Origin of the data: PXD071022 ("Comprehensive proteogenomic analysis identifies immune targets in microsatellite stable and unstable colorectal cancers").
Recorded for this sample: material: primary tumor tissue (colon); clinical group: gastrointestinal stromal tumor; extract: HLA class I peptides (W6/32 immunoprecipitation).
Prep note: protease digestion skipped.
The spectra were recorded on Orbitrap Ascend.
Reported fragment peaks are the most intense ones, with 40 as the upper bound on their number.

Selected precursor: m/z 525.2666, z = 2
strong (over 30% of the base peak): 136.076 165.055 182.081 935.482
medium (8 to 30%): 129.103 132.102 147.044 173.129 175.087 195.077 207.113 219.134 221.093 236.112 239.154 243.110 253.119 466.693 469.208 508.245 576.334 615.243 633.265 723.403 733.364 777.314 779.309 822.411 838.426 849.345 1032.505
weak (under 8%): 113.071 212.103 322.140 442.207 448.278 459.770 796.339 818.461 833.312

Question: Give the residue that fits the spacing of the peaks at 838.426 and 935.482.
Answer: Peak-to-peak difference 97.056; matches proline (P), residue mass 97.053.

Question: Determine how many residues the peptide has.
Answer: Length: 9 residues.

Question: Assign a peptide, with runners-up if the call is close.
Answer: NPDFQKTSL, probability 99%

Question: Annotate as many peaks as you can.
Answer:
y(1) 132.102
b(2)-NH3 195.077
b(2) 212.103
y(2) 219.134
y(4) 448.278
y(5) 576.334
y(6) 723.403
y(7) 838.426
y(8) 935.482

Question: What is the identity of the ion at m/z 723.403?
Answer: Ion: y(6). m/z: 723.403. Corresponds to the last 6 residues (FQKTSL), charge 1+.